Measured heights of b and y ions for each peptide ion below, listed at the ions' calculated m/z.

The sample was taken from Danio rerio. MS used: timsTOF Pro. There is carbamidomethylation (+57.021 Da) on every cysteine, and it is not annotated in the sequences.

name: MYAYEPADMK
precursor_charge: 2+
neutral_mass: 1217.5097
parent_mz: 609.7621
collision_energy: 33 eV
m/e  I(rel) (%)  assignment
278.153  60.0  y2
295.111  40.6  b2
366.148  38.8  b3
393.180  25.5  y3
464.217  5.5  y4
529.212  13.9  b4
561.270  100.0  y5
658.254  5.5  b5
690.313  27.3  y6
853.376  61.2  y7
924.413  20.0  y8
1087.476  5.5  y9

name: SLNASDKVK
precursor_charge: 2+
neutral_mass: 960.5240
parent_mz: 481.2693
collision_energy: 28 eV
m/e  I(rel) (%)  assignment
246.181  32.0  y2
315.166  29.6  b3
374.276  12.1  y3
473.235  14.1  b5
489.303  15.1  y4
576.335  49.5  y5
588.262  22.3  b6
647.372  100.0  y6
761.415  19.4  y7
815.426  14.6  b8
874.499  4.9  y8

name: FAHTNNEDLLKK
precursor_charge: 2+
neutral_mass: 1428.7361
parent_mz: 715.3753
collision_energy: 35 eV
m/e  I(rel) (%)  assignment
275.208  52.3  y2
356.172  61.5  b3
388.292  65.1  y3
457.219  97.3  b4
501.376  100.0  y4
571.262  23.9  b5
616.403  44.9  y5
685.305  27.5  b6
745.445  32.1  y6
814.348  10.1  b7
859.488  11.9  y7
929.375  32.1  b8
973.531  20.2  y8
1042.459  22.0  b9
1074.579  35.8  y9
1155.543  23.9  b10
1211.638  19.3  y10
1282.675  30.3  y11

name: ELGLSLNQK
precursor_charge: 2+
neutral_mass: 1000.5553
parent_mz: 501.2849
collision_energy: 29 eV
m/e  I(rel) (%)  assignment
243.134  12.7  b2
275.171  16.0  y2
300.155  14.2  b3
389.214  86.6  y3
413.239  4.5  b4
500.271  12.7  b5
502.298  46.3  y4
589.330  100.0  y5
613.356  3.4  b6
702.414  14.9  y6
759.436  86.2  y7
872.520  17.2  y8

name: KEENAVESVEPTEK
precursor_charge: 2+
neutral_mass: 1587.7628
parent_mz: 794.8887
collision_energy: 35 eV
m/e  I(rel) (%)  assignment
258.145  43.5  b2
276.155  34.1  y2
377.203  28.2  y3
387.187  24.7  b3
474.256  88.2  y4
501.230  43.5  b4
572.267  100.0  b5
603.298  38.8  y5
671.336  30.6  b6
702.367  29.4  y6
789.399  40.0  y7
800.378  45.9  b7
887.411  52.9  b8
918.441  54.1  y8
986.479  21.2  b9
1017.510  24.7  y9
1088.547  22.4  y10
1115.521  52.9  b10
1202.590  51.8  y11
1331.633  28.2  y12

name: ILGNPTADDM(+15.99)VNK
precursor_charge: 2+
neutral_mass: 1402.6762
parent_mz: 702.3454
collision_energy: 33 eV
m/e  I(rel) (%)  assignment
227.175  100.0  b2
261.156  48.1  y2
284.197  38.9  b3
360.224  44.4  y3
398.240  24.1  b4
495.293  12.0  b5
507.260  38.9  y4
596.340  44.4  b6
622.286  38.9  y5
737.313  34.3  y6
808.351  14.8  y7
897.431  45.4  b9
909.398  21.3  y8
1006.451  38.9  y9
1177.515  9.3  y11

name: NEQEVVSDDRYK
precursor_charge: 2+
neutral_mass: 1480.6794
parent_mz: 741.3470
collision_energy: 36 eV
m/e  I(rel) (%)  assignment
244.093  29.5  b2
310.176  15.0  y2
372.151  19.8  b3
466.277  33.8  y3
501.194  100.0  b4
581.304  31.4  y4
600.262  64.3  b5
696.331  28.0  y5
699.331  19.3  b6
783.363  52.6  y6
786.363  17.9  b7
882.432  38.2  y7
901.390  5.3  b8
981.500  19.3  y8
1016.417  14.5  b9
1110.543  10.1  y9
1238.601  4.8  y10

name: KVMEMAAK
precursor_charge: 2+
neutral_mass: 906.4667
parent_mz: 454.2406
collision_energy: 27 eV
m/e  I(rel) (%)  assignment
289.187  11.5  y3
359.211  5.6  b3
420.228  14.1  y4
488.254  11.8  b4
549.270  25.9  y5
619.294  23.1  b5
680.311  100.0  y6
690.331  8.5  b6
761.368  5.4  b7
779.379  27.4  y7

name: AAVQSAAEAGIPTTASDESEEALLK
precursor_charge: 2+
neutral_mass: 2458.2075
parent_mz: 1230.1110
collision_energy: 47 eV
m/e  I(rel) (%)  assignment
242.150  67.1  b3
260.197  69.9  y2
370.208  79.4  b4
373.281  75.3  y3
444.318  32.9  y4
457.241  61.6  b5
528.278  78.1  b6
573.361  61.6  y5
599.315  37.0  b7
702.403  45.2  y6
728.357  100.0  b8
789.435  45.2  y7
799.394  80.8  b9
856.416  13.7  b10
918.478  43.8  y8
969.500  79.4  b11
1033.505  45.2  y9
1066.553  27.4  b12
1120.537  56.2  y10
1191.574  13.7  y11
1490.722  39.7  y14

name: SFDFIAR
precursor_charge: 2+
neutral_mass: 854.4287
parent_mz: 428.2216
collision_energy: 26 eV
m/e  I(rel) (%)  assignment
235.108  50.7  b2
246.156  22.2  y2
350.135  43.4  b3
359.240  62.5  y3
506.309  92.1  y4
621.336  100.0  y5
768.404  16.3  y6

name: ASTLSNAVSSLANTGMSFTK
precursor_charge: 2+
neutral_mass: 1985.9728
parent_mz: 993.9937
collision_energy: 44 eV
m/e  I(rel) (%)  assignment
248.160  16.8  y2
260.124  41.2  b3
373.208  7.6  b4
395.229  34.4  y3
460.240  28.2  b5
482.261  77.9  y4
574.283  24.4  b6
613.301  13.7  y5
645.320  90.8  b7
670.323  29.8  y6
744.389  95.4  b8
771.371  32.8  y7
831.421  41.2  b9
885.413  58.0  y8
918.453  37.4  b10
956.451  100.0  y9
1031.537  28.2  b11
1069.535  17.6  y10
1102.574  16.0  b12
1156.567  42.7  y11
1243.599  33.6  y12
1342.667  23.7  y13
1413.704  19.1  y14
1527.747  35.1  y15
1614.779  9.2  y16

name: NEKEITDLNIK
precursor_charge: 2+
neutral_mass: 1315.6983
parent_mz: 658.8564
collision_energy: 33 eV
m/e  I(rel) (%)  assignment
244.093  27.0  b2
260.197  28.6  y2
372.188  26.5  b3
374.240  46.0  y3
487.324  57.7  y4
501.230  100.0  b4
602.351  27.0  y5
614.314  57.1  b5
703.398  85.7  y6
715.362  4.8  b6
816.483  92.0  y7
830.389  12.7  b7
943.473  57.1  b8
945.525  59.3  y8
1057.516  11.1  b9
1073.620  50.8  y9
1170.600  13.2  b10

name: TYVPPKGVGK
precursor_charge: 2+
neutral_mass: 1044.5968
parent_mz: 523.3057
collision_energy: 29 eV
m/e  I(rel) (%)  assignment
265.118  100.0  b2
303.203  14.1  y3
360.224  25.3  y4
364.187  15.2  b3
461.239  5.7  b4
488.319  23.0  y5
585.372  26.1  y6
682.425  80.5  y7
743.409  12.1  b7
781.493  11.2  y8
842.477  5.2  b8
944.556  5.2  y9

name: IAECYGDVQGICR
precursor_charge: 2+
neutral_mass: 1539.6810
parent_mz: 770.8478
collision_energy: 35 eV
m/e  I(rel) (%)  assignment
185.128  64.8  b2
314.171  66.2  b3
335.150  100.0  y2
448.234  38.0  y3
474.202  53.5  b4
505.255  69.0  y4
633.314  74.7  y5
637.265  63.4  b5
694.286  14.1  b6
732.382  52.1  y6
809.313  54.9  b7
847.409  12.7  y7
904.431  35.2  y8
908.382  14.1  b8
1036.440  14.1  b9
1067.494  28.2  y9
1227.525  16.9  y10